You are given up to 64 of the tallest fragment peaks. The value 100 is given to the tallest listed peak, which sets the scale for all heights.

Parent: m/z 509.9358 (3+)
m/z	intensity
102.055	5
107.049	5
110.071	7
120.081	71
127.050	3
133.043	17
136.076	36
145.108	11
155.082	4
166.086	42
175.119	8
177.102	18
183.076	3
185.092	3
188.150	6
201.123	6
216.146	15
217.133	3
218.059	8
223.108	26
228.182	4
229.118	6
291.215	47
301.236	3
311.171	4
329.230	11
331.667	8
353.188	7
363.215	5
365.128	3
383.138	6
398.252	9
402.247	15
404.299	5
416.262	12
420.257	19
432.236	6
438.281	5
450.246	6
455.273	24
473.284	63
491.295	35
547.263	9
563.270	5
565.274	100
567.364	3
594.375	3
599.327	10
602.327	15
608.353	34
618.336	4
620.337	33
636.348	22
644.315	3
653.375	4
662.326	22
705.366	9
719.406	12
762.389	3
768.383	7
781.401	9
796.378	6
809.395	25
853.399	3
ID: [iTRAQ4plex]-AFSDPFVEAEK[iTRAQ4plex]
Match probability: 99%
Alternative assignments: none found
Modifications: an iTRAQ 4-plex tag on the N-terminus and an iTRAQ 4-plex tag on K11 | Chemical formula: C65[13C]6H106N14[15N]2O21 | Calculated monoisotopic mass: 1526.7860 Da | Error: -0.3 ppm | Intensity explained: 58% | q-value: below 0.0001 | Source protein: Heat shock 70 kDa protein 4 (Hspa4, Q61316) | Protein positions: 74-84 | Species: Mus musculus | Neutral mass: 1526.786 Da | Order taken from the database: none
Marked peaks:
102.055: imm E
120.081: imm F
145.108: intact tag
188.150: a1
201.123: int(VE-CO)
216.146: b1
229.118: int(VE)
291.215: y1
363.215: b2
402.247: y2-H2O
420.257: y2
432.236: b3-H2O
450.246: b3
473.284: y3-H2O
491.295: y3
547.263: b4-H2O
565.274: b4
602.327: y4-H2O
620.337: y4
644.315: b5-H2O
662.326: b5
719.406: y5
781.401: a6
809.395: b6

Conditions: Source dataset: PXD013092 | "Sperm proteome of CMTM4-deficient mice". The biological material was derived from Mus musculus. Recorded for this sample: material: sperm; itraq mix: Cmtm4 knockout and wild type. The digest was prepared with trypsin. MS/MS acquired on Q Exactive.